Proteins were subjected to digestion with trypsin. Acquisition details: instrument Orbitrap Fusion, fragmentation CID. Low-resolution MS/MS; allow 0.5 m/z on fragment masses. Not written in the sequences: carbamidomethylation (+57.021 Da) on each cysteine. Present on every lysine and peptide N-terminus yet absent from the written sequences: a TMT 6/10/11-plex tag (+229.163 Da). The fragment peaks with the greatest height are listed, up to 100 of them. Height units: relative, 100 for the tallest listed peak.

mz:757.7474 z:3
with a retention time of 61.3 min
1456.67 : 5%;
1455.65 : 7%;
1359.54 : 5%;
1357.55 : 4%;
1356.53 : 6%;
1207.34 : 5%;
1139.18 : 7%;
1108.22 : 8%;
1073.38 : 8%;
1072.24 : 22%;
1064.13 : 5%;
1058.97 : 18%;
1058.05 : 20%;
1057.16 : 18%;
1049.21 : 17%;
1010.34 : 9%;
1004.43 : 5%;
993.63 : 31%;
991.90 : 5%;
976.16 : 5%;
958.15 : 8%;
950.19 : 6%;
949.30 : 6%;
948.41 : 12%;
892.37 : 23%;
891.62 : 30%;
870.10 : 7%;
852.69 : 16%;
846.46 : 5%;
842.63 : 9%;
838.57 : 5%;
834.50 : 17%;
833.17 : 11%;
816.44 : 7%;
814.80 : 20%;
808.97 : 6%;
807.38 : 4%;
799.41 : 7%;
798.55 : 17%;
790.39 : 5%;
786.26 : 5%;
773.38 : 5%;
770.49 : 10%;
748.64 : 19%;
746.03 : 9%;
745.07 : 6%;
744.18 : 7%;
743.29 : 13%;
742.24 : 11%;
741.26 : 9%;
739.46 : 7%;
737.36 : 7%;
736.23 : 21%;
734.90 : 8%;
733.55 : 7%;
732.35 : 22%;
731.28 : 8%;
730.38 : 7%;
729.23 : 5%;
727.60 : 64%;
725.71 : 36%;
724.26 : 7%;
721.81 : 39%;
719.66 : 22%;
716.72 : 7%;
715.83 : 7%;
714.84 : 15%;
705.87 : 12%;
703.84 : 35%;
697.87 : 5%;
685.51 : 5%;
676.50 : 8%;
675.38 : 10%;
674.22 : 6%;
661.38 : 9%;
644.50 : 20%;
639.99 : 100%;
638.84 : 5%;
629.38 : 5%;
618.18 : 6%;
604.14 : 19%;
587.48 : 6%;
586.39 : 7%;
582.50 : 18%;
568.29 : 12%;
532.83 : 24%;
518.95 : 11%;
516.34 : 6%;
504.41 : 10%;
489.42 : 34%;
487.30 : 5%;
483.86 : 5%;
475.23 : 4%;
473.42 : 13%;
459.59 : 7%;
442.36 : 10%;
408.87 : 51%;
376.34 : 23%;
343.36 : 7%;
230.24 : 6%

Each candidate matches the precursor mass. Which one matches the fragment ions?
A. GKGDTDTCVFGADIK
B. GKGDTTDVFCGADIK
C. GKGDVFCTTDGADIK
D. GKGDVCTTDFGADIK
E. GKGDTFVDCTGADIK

E: GKGDTFVDCTGADIK. b and y ion matches: 18 for A, 18 for B, 19 for C, 17 for D and 26 for E.

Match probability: 99%
Ions assigned:
639.99  b8^2+
408.87  b4^2+
489.42  y2
532.83  b6^2+
376.34  y1
732.35  y5
814.80  y13^2+
644.50  b2
582.50  b7^2+
798.55  b4-H2O
834.50  b12^2+
948.41  b14^2+
675.38  y4
770.49  b10^2+
799.41  b4-H2O isotope
586.39  y3-H2O
733.55  y5 isotope